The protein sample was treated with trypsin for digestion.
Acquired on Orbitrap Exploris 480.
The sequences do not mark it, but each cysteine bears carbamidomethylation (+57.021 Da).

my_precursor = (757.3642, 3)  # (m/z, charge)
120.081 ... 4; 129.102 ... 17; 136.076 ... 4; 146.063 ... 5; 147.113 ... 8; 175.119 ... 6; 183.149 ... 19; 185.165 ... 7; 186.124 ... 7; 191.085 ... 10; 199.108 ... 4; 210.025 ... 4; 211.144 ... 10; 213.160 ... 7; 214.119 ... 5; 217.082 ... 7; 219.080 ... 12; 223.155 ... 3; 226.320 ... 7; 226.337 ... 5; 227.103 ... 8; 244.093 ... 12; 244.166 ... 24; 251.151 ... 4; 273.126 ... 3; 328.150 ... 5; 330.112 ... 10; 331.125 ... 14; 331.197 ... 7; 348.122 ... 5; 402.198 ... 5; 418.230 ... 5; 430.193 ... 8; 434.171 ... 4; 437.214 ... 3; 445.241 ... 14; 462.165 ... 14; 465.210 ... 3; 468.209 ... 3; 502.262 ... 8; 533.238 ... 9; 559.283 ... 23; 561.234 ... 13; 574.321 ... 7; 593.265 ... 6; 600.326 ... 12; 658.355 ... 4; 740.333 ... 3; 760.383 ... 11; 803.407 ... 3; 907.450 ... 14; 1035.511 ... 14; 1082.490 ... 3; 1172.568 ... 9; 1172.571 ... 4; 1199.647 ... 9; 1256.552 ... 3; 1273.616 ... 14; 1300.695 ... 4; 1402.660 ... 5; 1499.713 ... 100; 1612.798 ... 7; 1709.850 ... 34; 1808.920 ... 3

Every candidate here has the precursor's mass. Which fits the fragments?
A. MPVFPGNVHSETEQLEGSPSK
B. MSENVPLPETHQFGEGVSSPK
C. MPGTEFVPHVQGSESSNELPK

Selected: B, MSENVPLPETHQFGEGVSSPK. In terms of matched b and y ions, the counts are 3 for A, 19 for B and 3 for C.

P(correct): 99%
Matched peaks:
F immonium	120.081
y1-H2O+	129.102
y1+	147.113
internal PL-CO	183.149
internal NV-CO	186.124
a2+	191.085
internal PE-CO	199.108
internal PL	211.144
internal NV	214.119
internal SE	217.082
b2+	219.080
internal PE	227.103
internal EN	244.093
y2+	244.166
internal PET	328.150
b3-H2O+	330.112
internal SEN	331.125
y3+	331.197
b3+	348.122
y4+	418.230
internal SENV	430.193
a4+	434.171
b4+	462.165
internal PETH	465.210
a5+	533.238
b5+	561.234
y6+	574.321
internal PETHQ	593.265
internal PETHQF	740.333
y8+	760.383
y9+	907.450
y10+	1035.511
y11+	1172.571
y12+	1273.616
y13+	1402.660
y14+	1499.713
y15+	1612.798
y16+	1709.850
y17+	1808.920